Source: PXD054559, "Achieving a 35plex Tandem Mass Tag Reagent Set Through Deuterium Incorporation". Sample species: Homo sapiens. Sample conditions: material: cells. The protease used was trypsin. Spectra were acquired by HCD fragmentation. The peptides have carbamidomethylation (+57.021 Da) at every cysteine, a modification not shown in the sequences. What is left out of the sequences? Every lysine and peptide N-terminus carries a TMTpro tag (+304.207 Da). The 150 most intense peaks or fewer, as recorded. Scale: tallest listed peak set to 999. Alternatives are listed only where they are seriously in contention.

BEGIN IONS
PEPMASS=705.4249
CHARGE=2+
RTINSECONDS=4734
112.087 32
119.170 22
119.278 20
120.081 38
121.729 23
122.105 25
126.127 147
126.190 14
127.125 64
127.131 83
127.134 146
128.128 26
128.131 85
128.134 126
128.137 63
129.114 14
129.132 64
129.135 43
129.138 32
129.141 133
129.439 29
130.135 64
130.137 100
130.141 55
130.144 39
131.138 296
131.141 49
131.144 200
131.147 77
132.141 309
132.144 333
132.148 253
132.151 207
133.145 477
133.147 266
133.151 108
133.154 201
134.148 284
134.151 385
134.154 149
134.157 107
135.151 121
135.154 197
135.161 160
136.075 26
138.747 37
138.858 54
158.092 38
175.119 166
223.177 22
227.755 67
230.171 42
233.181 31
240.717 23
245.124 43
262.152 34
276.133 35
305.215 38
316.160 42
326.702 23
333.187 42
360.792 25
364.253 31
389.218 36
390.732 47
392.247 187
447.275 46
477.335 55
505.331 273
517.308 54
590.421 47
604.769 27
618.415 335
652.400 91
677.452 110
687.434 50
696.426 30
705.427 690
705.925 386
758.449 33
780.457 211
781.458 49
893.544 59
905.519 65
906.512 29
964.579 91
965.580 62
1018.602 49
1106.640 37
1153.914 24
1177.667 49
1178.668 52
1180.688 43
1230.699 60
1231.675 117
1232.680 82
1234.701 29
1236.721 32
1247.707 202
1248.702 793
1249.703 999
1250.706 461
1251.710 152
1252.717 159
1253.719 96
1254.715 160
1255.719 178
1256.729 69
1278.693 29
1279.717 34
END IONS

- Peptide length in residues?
  Residues: 10.

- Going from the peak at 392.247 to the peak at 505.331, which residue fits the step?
  The gap amounts to 113.084; the matching residue is leucine or isoleucine (L/I) at residue mass 113.084.

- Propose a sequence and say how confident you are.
  SLFQIALASR
Probability correct: 99%

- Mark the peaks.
    175.12 y1
  262.15 y2
  333.19 y3
  517.31 y5
  758.45 y7
  905.52 y8
  1018.60 y9
  392.25 b1
  505.33 b2
  652.40 b3
  780.46 b4
  893.54 b5
  964.58 b6
  158.09 y1-NH3
  245.12 y2-NH3
  316.16 y3-NH3
  364.25 a1
  477.34 a2
  696.43 p-H2O++
  705.43 p++
  389.22 int(LFQ)
  112.09 Imm-R-NH3
  120.08 Imm-F
  129.11 Imm-R
  305.22 intact tag
  126.13 tag reporter
  127.13 tag reporter
  127.13 tag reporter
  127.13 tag reporter
  128.13 tag reporter
  128.13 tag reporter
  128.13 tag reporter
  128.14 tag reporter
  129.13 tag reporter
  129.14 tag reporter
  129.14 tag reporter
  129.14 tag reporter
  130.14 tag reporter
  130.14 tag reporter
  130.14 tag reporter
  130.14 tag reporter
  131.14 tag reporter
  131.14 tag reporter
  131.14 tag reporter
  131.15 tag reporter
  132.14 tag reporter
  132.14 tag reporter
  132.15 tag reporter
  132.15 tag reporter
  133.15 tag reporter
  133.15 tag reporter
  133.15 tag reporter
  133.15 tag reporter
  134.15 tag reporter
  134.15 tag reporter
  134.15 tag reporter
  134.16 tag reporter
  135.15 tag reporter
  135.15 tag reporter
  135.16 tag reporter
  705.93 p++ isotope
  781.46 b4 isotope
  965.58 b6 isotope